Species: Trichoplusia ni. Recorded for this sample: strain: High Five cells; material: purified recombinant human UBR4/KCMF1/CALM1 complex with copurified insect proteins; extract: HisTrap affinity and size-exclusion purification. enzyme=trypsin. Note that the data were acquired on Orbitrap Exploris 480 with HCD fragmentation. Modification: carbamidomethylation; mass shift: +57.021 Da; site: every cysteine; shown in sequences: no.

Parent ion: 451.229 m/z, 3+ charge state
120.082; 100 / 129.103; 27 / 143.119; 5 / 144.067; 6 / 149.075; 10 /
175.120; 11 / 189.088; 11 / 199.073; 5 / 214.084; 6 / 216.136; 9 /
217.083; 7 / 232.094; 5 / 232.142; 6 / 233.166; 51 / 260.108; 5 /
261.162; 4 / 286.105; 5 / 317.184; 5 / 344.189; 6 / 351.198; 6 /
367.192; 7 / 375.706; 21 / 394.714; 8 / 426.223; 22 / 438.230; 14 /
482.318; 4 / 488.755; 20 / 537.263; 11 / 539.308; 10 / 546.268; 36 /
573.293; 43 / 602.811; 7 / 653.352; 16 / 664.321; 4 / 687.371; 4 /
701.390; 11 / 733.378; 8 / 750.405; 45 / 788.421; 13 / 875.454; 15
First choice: FIDTSSKFGHGR
Confidence in the match: 0.99
Modified residues: none; Molecular formula: C60H90N18O18; Monoisotopic mass: 1350.6680 Da; Bond coverage: 10 of 11; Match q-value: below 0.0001; Protein: 60S ribosomal protein L3 (LOC113506956, A0A7E5WYP5); Taxon: Trichoplusia ni; Residues the ladder does not order: G9-H10
Peak assignments:
- 120.082: imm(F)
- 175.120: y(1)
- 189.088: int. TS
- 199.073: int. DT-H2O
- 216.136: int. SK
- 217.083: int. DT
- 232.142: y(2)
- 233.166: a(2)
- 261.162: b(2)
- 351.198: y(6)^2
- 394.714: y(7)^2
- 426.223: y(4)
- 438.230: y(8)^2
- 488.755: y(9)^2
- 537.263: y(10)-H2O^2
- 546.268: y(10)^2
- 573.293: y(5)
- 602.811: y(11)^2
- 701.390: y(6)
- 788.421: y(7)
- 875.454: y(8)